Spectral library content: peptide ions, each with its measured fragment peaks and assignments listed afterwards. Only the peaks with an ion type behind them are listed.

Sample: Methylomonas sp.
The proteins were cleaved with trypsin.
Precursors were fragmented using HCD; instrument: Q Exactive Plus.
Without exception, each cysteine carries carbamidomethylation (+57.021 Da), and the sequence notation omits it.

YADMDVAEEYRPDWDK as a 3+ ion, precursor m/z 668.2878
	104.05=43 (imm(M))
	129.10=69 (y1-H2O+)
	130.09=60 (y1-NH3+)
	136.08=1000 (imm(Y))
	147.11=94 (y1+)
	187.11=77 (int DV-CO)
	207.11=388 (a2+)
	215.10=38 (int DV)
	219.08=104 (int DM-CO)
	235.11=123 (b2+)
	247.07=137 (int DM)
	262.14=47 (y2+)
	350.13=112 (b3+)
	362.10=188 (int DMD)
	448.22=66 (y3+)
	654.80=60 (y10++)
	660.30=43 (y5+)
	704.33=31 (y11++)
	761.84=30 (y12++)
	816.40=30 (y6+)
	979.46=73 (y7+)
	1108.51=58 (y8+)
	1237.55=71 (y9+)
	1308.59=135 (y10+)
Estimated probability: 99%

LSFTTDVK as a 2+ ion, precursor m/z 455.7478
	120.08=1000 (imm(F))
	129.10=416 (y1-H2O+)
	130.09=247 (y1-NH3+)
	147.11=526 (y1+)
	173.13=610 (a2+)
	201.12=255 (b2+)
	207.11=221 (int SF-CO)
	221.13=119 (int FT-CO)
	235.11=127 (int SF)
	246.18=737 (y2+)
	249.12=160 (int FT)
	300.12=142 (int TTD-H2O)
	318.13=259 (int TTD)
	361.21=202 (y3+)
	462.26=264 (y4+)
	465.20=213 (int FTTD)
	563.30=356 (y5+)
	710.37=347 (y6+)
	797.40=458 (y7+)
Estimated probability: 99%